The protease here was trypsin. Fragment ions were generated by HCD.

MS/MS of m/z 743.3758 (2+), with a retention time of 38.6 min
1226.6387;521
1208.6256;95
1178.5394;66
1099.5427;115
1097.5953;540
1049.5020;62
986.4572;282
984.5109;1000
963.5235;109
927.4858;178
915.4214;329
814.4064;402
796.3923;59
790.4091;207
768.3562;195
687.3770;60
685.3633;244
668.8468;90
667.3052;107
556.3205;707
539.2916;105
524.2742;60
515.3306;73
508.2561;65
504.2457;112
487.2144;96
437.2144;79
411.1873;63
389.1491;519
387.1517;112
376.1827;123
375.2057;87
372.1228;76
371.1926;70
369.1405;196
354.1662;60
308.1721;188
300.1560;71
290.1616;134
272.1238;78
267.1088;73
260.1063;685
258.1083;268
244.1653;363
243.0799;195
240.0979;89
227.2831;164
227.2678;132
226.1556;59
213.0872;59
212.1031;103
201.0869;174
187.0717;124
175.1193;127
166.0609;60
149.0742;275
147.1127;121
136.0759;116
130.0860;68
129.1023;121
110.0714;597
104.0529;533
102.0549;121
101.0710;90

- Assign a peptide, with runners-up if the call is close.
  MQELGLEEPGLNR
Posterior probability: 99%

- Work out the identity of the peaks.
  984.5109 y9, 556.3205 y5, 260.1063 b2, 1097.5953 y10, 104.0529 Imm-M, 1226.6387 y11, 389.1491 b3, 814.4064 y7, 258.1083 internal-QE, 685.3633 y6, 243.0799 b2-NH3, 927.4858 y8, 175.1193 y1, 102.0549 Imm-E, 539.2916 y5-NH3, 1208.6256 y11-H2O, 101.0710 Imm-Q, 668.8468 y12-H2O^2, 240.0979 internal-QE-H2O, 372.1228 b3-NH3, 300.1560 internal-ELG, 371.1926 internal-QEL, 796.3923 y7-H2O

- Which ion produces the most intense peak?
  At m/z 984.5109: y9, corresponding to the last 9 residues (GLEEPGLNR), charge 1+.

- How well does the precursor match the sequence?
  The m/z should be 743.3719 in theory, so the error is +5.2 ppm.